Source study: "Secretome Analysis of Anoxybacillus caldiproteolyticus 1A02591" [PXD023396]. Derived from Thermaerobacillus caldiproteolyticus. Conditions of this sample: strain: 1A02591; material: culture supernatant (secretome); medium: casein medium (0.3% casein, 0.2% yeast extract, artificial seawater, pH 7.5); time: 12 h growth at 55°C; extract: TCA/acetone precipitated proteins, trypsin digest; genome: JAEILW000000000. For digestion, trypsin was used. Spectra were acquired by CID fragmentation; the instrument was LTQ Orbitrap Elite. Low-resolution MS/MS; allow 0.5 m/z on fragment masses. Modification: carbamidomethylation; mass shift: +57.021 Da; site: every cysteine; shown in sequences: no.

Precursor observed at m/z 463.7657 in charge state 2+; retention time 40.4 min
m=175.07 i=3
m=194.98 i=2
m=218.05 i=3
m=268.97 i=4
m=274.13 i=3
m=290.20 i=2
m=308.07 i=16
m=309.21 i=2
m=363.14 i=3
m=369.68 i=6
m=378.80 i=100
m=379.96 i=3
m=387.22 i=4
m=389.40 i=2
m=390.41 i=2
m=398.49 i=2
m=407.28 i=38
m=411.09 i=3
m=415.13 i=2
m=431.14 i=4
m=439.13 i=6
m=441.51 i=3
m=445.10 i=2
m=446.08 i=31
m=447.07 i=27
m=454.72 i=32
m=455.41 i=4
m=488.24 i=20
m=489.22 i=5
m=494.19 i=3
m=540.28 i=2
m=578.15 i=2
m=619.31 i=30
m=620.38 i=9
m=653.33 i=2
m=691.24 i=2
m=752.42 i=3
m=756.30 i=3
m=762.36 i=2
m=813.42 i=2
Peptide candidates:
1) IGHMTLVR, very strong
Modified residues: none; Theoretical neutral mass: 925.5168 Da; Precursor error: +0.1 ppm; Bond coverage: 7 of 7; Organism: Thermaerobacillus caldiproteolyticus; Order not shown by the fragments: none
Fragment ions:
m=175.07 i=3 = y1
m=194.98 i=2 = ?
m=218.05 i=3 = ?
m=268.97 i=4 = ?
m=274.13 i=3 = y2
m=290.20 i=2 = b3-H2O
m=308.07 i=16 = b3
m=309.21 i=2 = ?
m=363.14 i=3 = ?
m=369.68 i=6 = ?
m=378.80 i=100 = y6^2
m=379.96 i=3 = ?
m=387.22 i=4 = y3
m=389.40 i=2 = ?
m=390.41 i=2 = ?
m=398.49 i=2 = ?
m=407.28 i=38 = y7^2
m=411.09 i=3 = ?
m=415.13 i=2 = ?
m=431.14 i=4 = ?
m=439.13 i=6 = b4
m=441.51 i=3 = ?
m=445.10 i=2 = ?
m=446.08 i=31 = ?
m=447.07 i=27 = ?
m=454.72 i=32 = precursor-H2O^2
m=455.41 i=4 = ?
m=488.24 i=20 = y4
m=489.22 i=5 = y4 13C
m=494.19 i=3 = ?
m=540.28 i=2 = b5
m=578.15 i=2 = ?
m=619.31 i=30 = y5
m=620.38 i=9 = y5 13C
m=653.33 i=2 = b6
m=691.24 i=2 = ?
m=752.42 i=3 = b7
m=756.30 i=3 = y6
m=762.36 i=2 = ?
m=813.42 i=2 = y7